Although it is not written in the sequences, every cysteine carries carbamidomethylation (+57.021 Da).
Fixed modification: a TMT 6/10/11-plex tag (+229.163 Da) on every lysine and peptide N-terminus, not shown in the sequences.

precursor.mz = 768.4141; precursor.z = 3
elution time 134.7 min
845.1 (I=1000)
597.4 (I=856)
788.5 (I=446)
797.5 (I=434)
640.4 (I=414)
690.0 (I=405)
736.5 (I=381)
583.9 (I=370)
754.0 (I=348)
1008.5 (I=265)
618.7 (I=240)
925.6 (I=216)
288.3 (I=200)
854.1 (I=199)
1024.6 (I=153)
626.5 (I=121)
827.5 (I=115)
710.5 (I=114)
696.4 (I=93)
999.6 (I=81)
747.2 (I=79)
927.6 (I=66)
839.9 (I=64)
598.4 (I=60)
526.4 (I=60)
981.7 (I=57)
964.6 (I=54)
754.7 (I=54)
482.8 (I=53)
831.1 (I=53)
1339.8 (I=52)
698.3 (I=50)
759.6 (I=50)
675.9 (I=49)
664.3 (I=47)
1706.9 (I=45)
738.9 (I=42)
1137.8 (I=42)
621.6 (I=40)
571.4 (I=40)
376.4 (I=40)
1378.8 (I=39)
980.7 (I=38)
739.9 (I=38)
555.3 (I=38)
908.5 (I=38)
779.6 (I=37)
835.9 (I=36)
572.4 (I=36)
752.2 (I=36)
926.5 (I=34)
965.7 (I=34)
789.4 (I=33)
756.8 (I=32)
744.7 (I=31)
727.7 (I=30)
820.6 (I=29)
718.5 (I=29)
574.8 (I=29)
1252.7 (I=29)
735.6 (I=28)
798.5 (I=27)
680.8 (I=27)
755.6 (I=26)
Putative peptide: TGYIYHSDIVQSLPPDLR [99%]
Chemical formula: C102[13C]4H164N25[15N]O31; Theoretical neutral mass: 2302.2160 Da; Precursor error: +1.9 ppm; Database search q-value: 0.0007; Source protein: U4/U6 small nuclear ribonucleoprotein Prp31 (PRPF31, Q8WWY3); Position in protein: 271-288
Fragment assignments:
b13-H2O^2+: 845.1
y5: 597.4
b12-H2O^2+: 788.5
y7: 797.5
b9^2+: 640.4
b10^2+: 690.0
b8^2+: 583.9
b11^2+: 754.0
b16^2+: 1008.5
y11-NH3^2+: 618.7
y8: 925.6
y2: 288.3
b13^2+: 854.1
y9: 1024.6
b5: 827.5
y6: 710.5
b16-H2O^2+: 999.6
y5 iso1: 598.4
b7^2+: 526.4
b6: 964.6
b6^2+: 482.8
y12: 1339.8
b4: 664.3
b13: 1706.9
y13^2+: 738.9
y10: 1137.8
b10: 1378.8
y8-NH3: 908.5
y8 iso1: 926.5
b6 iso1: 965.7
y14^2+: 820.6
y11: 1252.7
y7 iso1: 798.5

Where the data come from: organism=Homo sapiens. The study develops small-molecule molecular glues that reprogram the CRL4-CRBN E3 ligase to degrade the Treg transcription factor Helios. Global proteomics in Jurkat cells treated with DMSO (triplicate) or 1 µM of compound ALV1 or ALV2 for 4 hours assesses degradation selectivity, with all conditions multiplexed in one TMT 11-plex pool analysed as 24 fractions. The sample: run type: fraction series; strain: Jurkat; material: cells; health: T-cell acute lymphoblastic leukemia cell line; time: 4 hours; tmt channels: vehicle (DMSO) x3, ALV1 1 µM, ALV2 1 µM; fraction: 15. Enzyme used for proteolysis: trypsin. Fragmentation by CID; spectra measured on Orbitrap Fusion Lumos. Fragment tolerance: 0.5 m/z.